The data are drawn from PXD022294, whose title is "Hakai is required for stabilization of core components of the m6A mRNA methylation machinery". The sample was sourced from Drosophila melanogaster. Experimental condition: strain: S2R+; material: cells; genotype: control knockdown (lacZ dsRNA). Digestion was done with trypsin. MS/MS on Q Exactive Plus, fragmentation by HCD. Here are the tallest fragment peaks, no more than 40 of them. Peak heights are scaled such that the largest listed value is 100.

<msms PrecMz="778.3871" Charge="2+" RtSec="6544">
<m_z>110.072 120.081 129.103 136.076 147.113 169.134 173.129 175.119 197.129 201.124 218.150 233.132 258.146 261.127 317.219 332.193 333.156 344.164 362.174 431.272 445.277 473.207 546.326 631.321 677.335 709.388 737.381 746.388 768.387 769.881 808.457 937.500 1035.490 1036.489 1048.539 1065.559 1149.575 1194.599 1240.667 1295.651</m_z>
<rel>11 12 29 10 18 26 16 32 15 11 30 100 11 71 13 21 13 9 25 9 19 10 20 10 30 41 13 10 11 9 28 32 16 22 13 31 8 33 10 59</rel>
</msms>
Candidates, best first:
* M[Oxidation]LTEQEVYTQVAK (confidence 99%)
Modifications: oxidation on M1 | Formula: C67H110N16O24S | Calculated mass: 1554.7600 Da | From protein: Paired amphipathic helix protein Sin3a (Sin3A, A0A0B4K765) | Position in protein: 617-629 | Protein's organism: Drosophila melanogaster | Order taken from the database: M1-L2
Fragment matches: a2+ at 233.132, b2+ at 261.127, y11+ at 1295.651, y6+ at 709.388, y10+ at 1194.599, y8+ at 937.500, y9+ at 1065.559, y2+ at 218.150, y1-H2O+ at 129.103, y7+ at 808.457, b3+ at 362.174, y5+ at 546.326, y4+ at 445.277, y1+ at 147.113, b2-CH4SO+ at 197.129, y3+ at 317.219, y9-NH3+ at 1048.539, y2-NH3+ at 201.124, p-CH4SO++ at 746.388, b4-H2O+ at 473.207, Y immonium at 136.076, p-NH3++ at 769.881, b3-H2O+ at 344.164